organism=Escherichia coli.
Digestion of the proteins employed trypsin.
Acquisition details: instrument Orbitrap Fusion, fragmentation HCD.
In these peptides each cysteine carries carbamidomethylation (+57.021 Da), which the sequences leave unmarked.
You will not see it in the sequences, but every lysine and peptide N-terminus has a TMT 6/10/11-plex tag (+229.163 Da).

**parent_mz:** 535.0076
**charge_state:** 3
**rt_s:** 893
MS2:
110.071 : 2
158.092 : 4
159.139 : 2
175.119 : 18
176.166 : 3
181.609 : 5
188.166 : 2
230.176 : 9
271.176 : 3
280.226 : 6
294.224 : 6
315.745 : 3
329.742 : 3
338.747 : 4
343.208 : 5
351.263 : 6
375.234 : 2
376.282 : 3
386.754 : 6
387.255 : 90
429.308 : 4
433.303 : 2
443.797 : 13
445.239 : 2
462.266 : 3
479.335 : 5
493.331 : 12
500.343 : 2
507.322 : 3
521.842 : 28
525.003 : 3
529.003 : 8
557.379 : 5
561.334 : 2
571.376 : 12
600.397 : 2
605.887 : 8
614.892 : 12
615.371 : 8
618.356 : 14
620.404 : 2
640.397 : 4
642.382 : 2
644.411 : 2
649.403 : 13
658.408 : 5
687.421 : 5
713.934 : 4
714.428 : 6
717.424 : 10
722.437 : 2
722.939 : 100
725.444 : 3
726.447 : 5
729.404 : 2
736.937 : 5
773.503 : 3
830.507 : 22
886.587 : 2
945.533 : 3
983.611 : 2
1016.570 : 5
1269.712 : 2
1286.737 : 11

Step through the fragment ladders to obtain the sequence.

The neutral mass is 1602.001 Da for the 3+ precursor at m/z 535.0076.

y ions read from the C-terminal end; the starting point is water plus a proton (19.018):
y1 175.119: +156.101 = R
y3 375.234: +200.115 = possibly L/I + S, or T + V (order not shown)
y4 462.266: +87.032 = S
y5 561.334: +99.068 = V
y6 618.356: +57.022 = G
y7 717.424: +99.068 = V
y8 830.507: +113.083 = L/I
y9 945.533: +115.026 = D
y10 1016.570: +71.037 = A
Remainder from the last y ion to MH+: 586.44 = K(+229.16) with the terminal +229.16

From a start of one proton (1.007), the b ions read from the N-terminal end:
b ion 773.503: +772.496 = possibly K(+229.16) + W, after taking off the terminal +229.16 (order not shown)
b ion 886.587: +113.084 = L/I

What the steps support is KADLVGVS(200.115 Da)R; they leave the rest open. L is written for L/I.

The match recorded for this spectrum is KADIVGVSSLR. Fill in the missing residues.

Gap 200.115 -> SL (200.116)
Peptide mass: 1601.987 Da (calculated).

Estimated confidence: 99%
Fragment assignments:
| m/z | ion |
|---|---|
| 158.092 | y(1)-NH3+ |
| 175.119 | y(1)+ |
| 271.176 | y(2)-NH3+ |
| 294.224 | b(1)++ |
| 329.742 | b(2)++ |
| 375.234 | y(3)+ |
| 387.255 | b(3)++ |
| 443.797 | b(4)++ |
| 445.239 | y(4)-NH3+ |
| 462.266 | y(4)+ |
| 493.331 | b(5)++ |
| 521.842 | b(6)++ |
| 529.003 | prec-H2O+++ |
| 561.334 | y(5)+ |
| 571.376 | b(7)++ |
| 605.887 | b(8)-H2O++ |
| 614.892 | b(8)++ |
| 618.356 | y(6)+ |
| 649.403 | b(9)-H2O++ |
| 658.408 | b(9)++ |
| 717.424 | y(7)+ |
| 773.503 | b(3)+ |
| 830.507 | y(8)+ |
| 886.587 | b(4)+ |
| 945.533 | y(9)+ |
| 1016.570 | y(10)+ |